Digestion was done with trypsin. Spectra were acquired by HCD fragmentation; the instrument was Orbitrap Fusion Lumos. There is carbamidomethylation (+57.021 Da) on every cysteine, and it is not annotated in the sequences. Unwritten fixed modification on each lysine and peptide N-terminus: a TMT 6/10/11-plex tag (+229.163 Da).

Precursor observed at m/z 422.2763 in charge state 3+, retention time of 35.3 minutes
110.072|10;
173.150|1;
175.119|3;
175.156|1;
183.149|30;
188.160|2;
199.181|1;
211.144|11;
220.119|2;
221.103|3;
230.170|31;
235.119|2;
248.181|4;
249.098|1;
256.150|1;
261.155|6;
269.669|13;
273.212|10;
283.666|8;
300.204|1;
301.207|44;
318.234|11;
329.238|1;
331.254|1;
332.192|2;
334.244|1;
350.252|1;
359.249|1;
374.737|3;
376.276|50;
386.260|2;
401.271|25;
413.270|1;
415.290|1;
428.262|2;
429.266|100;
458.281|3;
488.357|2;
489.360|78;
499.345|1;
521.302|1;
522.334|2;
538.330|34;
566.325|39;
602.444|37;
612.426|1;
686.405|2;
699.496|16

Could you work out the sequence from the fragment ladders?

The neutral mass is 1263.807 Da for the 3+ precursor at m/z 422.2763.

From a start of water plus a proton (19.018), the y ions read from the C-terminal end:
y1 376.276: +357.258 = K(+229.16)
y2 489.360: +113.084 = L/I
y3 602.444: +113.084 = L/I
y4 699.496: +97.052 = P
Last y ion to MH+: 565.32 = a gap that this step does not resolve

b series, read from the N-terminus, starting from a proton (1.007):
b1 301.207: +300.200 = A with the terminal +229.16
b2 429.266: +128.059 = Q
b3 566.325: +137.059 = H

The matching peptide is AQHPLLK; 1263.807 Da is its calculated mass. The ladders do not distinguish L from I.

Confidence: 99%
Labelled peaks: 110.07 = H immonium | 183.15 = internal-PL-28 | 211.14 = internal-PL | 230.17 = cleaved tag | 235.12 = internal-HP | 273.21 = a1 | 283.67 = b3^2 | 301.21 = b1 | 332.19 = b4^2 | 350.25 = y4^2 | 359.25 = y1-17 | 376.28 = y1 | 401.27 = a2 | 429.27 = b2 | 489.36 = y2 | 538.33 = a3 | 566.33 = b3 | 602.44 = y3 | 699.50 = y4